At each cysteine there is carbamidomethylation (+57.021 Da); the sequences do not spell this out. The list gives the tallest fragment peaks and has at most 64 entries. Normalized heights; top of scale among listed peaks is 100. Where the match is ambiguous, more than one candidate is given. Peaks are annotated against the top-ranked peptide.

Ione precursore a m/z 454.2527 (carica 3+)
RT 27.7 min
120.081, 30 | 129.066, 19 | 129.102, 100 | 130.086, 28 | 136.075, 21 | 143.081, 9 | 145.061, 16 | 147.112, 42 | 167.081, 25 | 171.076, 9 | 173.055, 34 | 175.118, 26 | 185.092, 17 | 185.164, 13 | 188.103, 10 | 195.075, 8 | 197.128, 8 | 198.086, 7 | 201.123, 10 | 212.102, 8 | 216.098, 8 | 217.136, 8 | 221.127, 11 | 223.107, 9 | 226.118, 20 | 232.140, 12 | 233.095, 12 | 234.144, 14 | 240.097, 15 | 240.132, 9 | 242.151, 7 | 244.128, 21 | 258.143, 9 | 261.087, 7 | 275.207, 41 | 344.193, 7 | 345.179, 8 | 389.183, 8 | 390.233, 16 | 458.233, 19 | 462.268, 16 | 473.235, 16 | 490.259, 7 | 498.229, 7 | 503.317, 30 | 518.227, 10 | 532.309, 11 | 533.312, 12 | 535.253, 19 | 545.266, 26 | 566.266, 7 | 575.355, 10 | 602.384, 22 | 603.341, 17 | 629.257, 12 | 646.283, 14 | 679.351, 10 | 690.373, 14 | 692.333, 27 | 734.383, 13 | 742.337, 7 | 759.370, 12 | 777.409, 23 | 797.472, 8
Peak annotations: y1-H2O 129.10, y1-NH3 130.09, y1 147.11, b2-H2O 240.13, b2 258.14, y2 275.21, b3 389.18, y3 390.23, y4 503.32, b4 518.23, y5 602.38, b5-NH3 629.26, b5 646.28, b6-NH3 742.34, b6 759.37
Candidates, best first:
  KEMEQLVLDKK, 0.99
Calculated monoisotopic mass: 1359.7432 Da
Explained intensity: 34%
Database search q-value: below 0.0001

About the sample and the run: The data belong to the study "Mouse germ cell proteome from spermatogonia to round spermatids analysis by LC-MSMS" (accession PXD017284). Material from Mus musculus was analysed. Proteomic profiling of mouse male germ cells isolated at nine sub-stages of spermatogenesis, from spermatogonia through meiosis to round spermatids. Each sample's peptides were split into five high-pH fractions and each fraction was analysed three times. The sample: material: male germ cells; fraction: fraction 1. Protease: trypsin. Instrument = Q Exactive HF; fragmentation = HCD.